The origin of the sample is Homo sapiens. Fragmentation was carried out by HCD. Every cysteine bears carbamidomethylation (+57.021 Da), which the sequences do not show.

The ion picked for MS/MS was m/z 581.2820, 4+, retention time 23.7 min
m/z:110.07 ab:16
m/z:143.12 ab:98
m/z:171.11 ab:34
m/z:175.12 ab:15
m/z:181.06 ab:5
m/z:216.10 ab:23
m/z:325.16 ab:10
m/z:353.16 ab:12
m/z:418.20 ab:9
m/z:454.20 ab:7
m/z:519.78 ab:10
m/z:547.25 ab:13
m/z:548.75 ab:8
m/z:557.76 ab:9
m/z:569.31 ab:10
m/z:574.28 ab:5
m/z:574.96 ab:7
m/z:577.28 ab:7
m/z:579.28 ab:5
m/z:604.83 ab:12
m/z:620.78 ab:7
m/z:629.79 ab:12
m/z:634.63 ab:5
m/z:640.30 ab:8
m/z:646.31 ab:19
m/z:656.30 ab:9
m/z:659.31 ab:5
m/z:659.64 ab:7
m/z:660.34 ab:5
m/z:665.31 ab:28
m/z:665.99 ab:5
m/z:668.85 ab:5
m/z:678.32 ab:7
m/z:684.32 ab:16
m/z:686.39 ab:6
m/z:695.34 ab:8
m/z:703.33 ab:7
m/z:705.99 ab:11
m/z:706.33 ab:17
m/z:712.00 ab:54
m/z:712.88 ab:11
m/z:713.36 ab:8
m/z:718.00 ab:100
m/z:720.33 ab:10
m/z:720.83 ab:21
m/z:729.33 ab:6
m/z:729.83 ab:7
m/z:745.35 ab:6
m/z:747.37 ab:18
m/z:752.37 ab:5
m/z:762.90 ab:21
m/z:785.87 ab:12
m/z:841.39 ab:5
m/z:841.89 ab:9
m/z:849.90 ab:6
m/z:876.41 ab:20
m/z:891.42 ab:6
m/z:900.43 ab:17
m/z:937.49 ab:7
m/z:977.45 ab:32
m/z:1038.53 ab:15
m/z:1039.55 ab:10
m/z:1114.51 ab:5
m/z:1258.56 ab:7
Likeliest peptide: AVTGGHTQIQAGSHTETVEQDR
Chance of being right: 0.99
Other candidates: none close
Molecular formula: C94H152N32O37; Theoretical neutral mass: 2321.0996 Da; Precursor mass error: -0.3 ppm; Share of listed intensity explained: 67%; Bond coverage: 16 of 21; Measured neutral mass: 2321.099 Da; Residues whose order the peaks leave open: A1-V2, G4-H6, G12-S13, Q20-D21
Matched peaks: 718.00 [y20(3+)] | 143.12 [a2] | 171.11 [b2] | 977.45 [y8] | 665.31 [y12(2+)] | 216.10 [int TGG] | 720.83 [y13-NH3(2+)] | 876.41 [y7] | 646.31 [y5] | 747.37 [y6] | 900.43 [y16(2+)] | 110.07 [imm H] | 684.32 [y19(3+)] | 175.12 [y1] | 547.25 [y4] | 353.16 [int TGGH] | 785.87 [y14(2+)] | 629.79 [y11(2+)] | 720.33 [y13-H2O(2+)] | 656.30 [y12-H2O(2+)] | 557.76 [y9(2+)] | 418.20 [y3] | 841.89 [y15-NH3(2+) isotope] | 548.75 [y9-H2O(2+)] | 729.83 [y13(2+) isotope] | 620.78 [y11-H2O(2+)] | 1258.56 [y11] | 849.90 [y15(2+)] | 729.33 [y13(2+)] | 891.42 [y16-H2O(2+)] | 841.39 [y15-NH3(2+)] | 1114.51 [y9] | 752.37 [b8]